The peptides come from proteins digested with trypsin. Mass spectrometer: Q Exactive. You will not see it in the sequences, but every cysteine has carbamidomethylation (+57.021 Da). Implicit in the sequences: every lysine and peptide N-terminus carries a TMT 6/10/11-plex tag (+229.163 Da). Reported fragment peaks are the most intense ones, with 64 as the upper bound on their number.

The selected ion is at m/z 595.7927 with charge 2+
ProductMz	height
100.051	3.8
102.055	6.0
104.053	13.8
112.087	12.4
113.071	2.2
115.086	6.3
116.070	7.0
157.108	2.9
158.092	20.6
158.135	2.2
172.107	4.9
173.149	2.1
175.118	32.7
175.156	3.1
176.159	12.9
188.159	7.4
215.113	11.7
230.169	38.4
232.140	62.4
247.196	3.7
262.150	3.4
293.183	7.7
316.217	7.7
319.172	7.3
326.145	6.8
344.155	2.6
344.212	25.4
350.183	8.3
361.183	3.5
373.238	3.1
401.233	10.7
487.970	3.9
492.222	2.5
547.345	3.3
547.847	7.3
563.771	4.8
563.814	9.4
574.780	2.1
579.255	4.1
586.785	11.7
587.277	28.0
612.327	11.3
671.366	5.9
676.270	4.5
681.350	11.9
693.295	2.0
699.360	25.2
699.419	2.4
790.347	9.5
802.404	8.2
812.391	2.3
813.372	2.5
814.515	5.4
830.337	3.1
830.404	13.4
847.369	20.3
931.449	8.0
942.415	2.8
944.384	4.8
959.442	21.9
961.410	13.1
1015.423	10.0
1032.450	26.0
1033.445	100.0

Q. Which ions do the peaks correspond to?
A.
| m/z | ion |
|---|---|
| 175.118 | y_1 |
| 232.140 | y_2 |
| 361.183 | y_3 |
| 492.222 | y_4 |
| 579.255 | y_5 |
| 693.295 | y_6 |
| 790.347 | y_7 |
| 847.369 | y_8 |
| 344.212 | b_1 |
| 401.233 | b_2 |
| 612.327 | b_4 |
| 699.360 | b_5 |
| 830.404 | b_6 |
| 959.442 | b_7 |
| 157.108 | y_1-H2O |
| 158.092 | y_1-NH3 |
| 215.113 | y_2-NH3 |
| 344.155 | y_3-NH3 |
| 676.270 | y_6-NH3 |
| 830.337 | y_8-NH3 |
| 681.350 | b_5-H2O |
| 812.391 | b_6-H2O |
| 813.372 | b_6-NH3 |
| 942.415 | b_7-NH3 |
| 316.217 | a_1 |
| 373.238 | a_2 |
| 671.366 | a_5 |
| 802.404 | a_6 |
| 931.449 | a_7 |
| 586.785 | precursor-H2O^2 |
| 587.277 | precursor-NH3^2 |
| 102.055 | immonium E |
| 104.053 | immonium M |
| 112.087 | immonium R-NH3 |
| 230.169 | whole tag |

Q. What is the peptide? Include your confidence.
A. NGPNSMEGR
Confidence: very strong
Competing matches: none found

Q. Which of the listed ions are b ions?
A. b1, b2, b4, b5, b6 and b7.